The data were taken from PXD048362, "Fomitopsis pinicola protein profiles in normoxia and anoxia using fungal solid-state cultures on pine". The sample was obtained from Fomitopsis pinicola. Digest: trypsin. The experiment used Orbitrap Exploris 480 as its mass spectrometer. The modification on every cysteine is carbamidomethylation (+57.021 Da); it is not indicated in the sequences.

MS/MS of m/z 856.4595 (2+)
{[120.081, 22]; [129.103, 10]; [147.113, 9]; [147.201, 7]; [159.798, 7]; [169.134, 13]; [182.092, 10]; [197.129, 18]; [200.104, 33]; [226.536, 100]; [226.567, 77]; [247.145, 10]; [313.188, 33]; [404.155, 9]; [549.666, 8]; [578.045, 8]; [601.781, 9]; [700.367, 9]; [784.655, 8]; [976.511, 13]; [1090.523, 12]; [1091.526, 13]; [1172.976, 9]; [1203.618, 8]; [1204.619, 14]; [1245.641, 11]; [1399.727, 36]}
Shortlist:
  QAIPVIGDVSDEELVK, 0.90
Modified residues: none | Chemical formula: C75H126N18O27 | Residues the ladder does not order: Q1-A2, P4-V5, G7-V15
Matched peaks:
1399.727  y13
313.188  b3
200.104  b2
1091.526  y10 iso1
1090.523  y10
182.092  b2-H2O
129.103  y1-H2O
700.367  y13++
147.113  y1
1203.618  y11